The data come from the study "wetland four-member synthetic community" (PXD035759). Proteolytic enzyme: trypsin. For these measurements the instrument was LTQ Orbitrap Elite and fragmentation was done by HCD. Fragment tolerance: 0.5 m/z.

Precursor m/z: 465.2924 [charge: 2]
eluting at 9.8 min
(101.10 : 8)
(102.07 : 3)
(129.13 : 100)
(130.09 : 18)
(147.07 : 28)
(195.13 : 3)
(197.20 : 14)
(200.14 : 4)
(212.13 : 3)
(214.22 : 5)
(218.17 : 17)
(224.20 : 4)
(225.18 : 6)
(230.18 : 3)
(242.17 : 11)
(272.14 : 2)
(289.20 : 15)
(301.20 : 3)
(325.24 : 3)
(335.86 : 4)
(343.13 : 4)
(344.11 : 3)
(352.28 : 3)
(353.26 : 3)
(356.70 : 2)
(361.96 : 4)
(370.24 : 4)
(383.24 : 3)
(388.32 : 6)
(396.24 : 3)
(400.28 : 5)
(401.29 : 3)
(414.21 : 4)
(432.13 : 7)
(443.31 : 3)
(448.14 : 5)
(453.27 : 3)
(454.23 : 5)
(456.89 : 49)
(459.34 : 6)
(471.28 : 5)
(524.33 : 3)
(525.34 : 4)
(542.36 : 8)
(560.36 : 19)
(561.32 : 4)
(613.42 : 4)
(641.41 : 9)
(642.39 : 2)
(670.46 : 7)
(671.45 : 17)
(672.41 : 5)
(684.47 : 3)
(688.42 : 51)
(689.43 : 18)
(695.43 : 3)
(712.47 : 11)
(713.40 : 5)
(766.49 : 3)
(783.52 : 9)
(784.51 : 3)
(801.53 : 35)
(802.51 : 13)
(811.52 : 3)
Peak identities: {"a1": 101.10, "y1-H2O": 129.13, "y1": 147.07, "y2-H2O": 200.14, "a2": 214.22, "y2": 218.17, "b2-H2O": 224.20, "b2-NH3": 225.18, "y5++": 230.18, "b2": 242.17, "y3": 289.20, "b3-H2O": 352.28, "b3-NH3": 353.26, "b3": 370.24, "y4": 388.32, "a4": 443.31, "b4-H2O": 453.27, "b4-NH3": 454.23, "y5": 459.34, "b4": 471.28, "b5-H2O": 524.33, "b5-NH3": 525.34, "b5": 542.36, "y6": 560.36, "y6 M+1": 561.32, "a6": 613.42, "b6": 641.41, "b6 M+1": 642.39, "y7-H2O": 670.46, "y7-NH3": 671.45, "y7-NH3 M+1": 672.41, "a7": 684.47, "y7": 688.42, "y7 M+1": 689.43, "b7-NH3": 695.43, "b7": 712.47, "b7 M+1": 713.40, "b8-NH3": 766.49, "b8": 783.52, "y8": 801.53, "y8 M+1": 802.51}
Best candidate: KIQTAVAAK
Certainty: 99%
Molecular formula: C41H76N12O12
Calculated mass: 928.5706 Da
Matched intensity: 76%
Backbone bonds with an ion: 8 of 8
Protein: Extracellular solute-binding protein family 1 (Ccel_2112, B8I424)
Position in protein: 103-111
Order not fixed by the main ion series: none